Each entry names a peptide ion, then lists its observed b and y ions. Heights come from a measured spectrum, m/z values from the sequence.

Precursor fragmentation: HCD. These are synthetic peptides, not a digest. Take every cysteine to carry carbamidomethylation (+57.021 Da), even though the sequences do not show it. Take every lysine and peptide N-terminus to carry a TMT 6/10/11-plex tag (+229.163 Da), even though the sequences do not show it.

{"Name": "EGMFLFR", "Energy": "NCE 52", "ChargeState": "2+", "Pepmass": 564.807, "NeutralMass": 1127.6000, "productMz": [175.119,322.187,359.213,416.234,435.271,547.275,582.340,694.343,770.402], "rel_int": [72,9,30,100,4,87,2,16,4], "annotation": ["y1","y2","b1","b2","y3","b3","y4","b4","y6"]}

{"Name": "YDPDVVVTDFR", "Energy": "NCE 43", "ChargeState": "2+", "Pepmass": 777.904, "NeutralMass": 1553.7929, "productMz": [175.119,322.187,393.234,437.214,508.260,538.262,605.313,637.330,720.340,736.399,819.409,835.467,918.477,950.494,1017.545,1047.547,1233.620], "rel_int": [26,100,12,3,55,2,2,2,39,3,17,13,7,2,1,22,1], "annotation": ["y1","y2","b1","y3","b2","y4","b3","y5","b4","y6","b5","y7","b6","y8","b7","y9","b9"]}

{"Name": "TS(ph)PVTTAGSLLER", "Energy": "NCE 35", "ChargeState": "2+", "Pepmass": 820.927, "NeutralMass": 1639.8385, "productMz": [175.119,304.162,331.218,417.246,498.216,530.330,617.362,674.383,694.337,745.420,846.468,947.516,1046.584,1143.637,1466.734], "rel_int": [58,9,32,6,22,4,2,9,7,11,12,18,5,100,3], "annotation": ["y1","y2","b1","y3","b2","y4","y5","y6","b4","y7","y8","y9","y10","y11","b12"]}

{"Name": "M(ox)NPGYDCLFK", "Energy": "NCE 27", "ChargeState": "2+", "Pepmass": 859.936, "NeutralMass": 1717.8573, "productMz": [376.276,377.206,491.249,523.344,588.301,614.815,636.428,645.323,671.837,796.459,808.386,911.486,923.413,1074.549,1083.444,1131.571,1196.528,1228.623,1342.666], "rel_int": [73,56,76,40,2,15,11,6,8,100,12,24,47,8,3,8,6,60,20], "annotation": ["y1","b1","b2","y2","b3","y8²⁺","y3","b4","y9²⁺","y4","b5","y5","b6","y6","b7","y7","b8","y8","y9"]}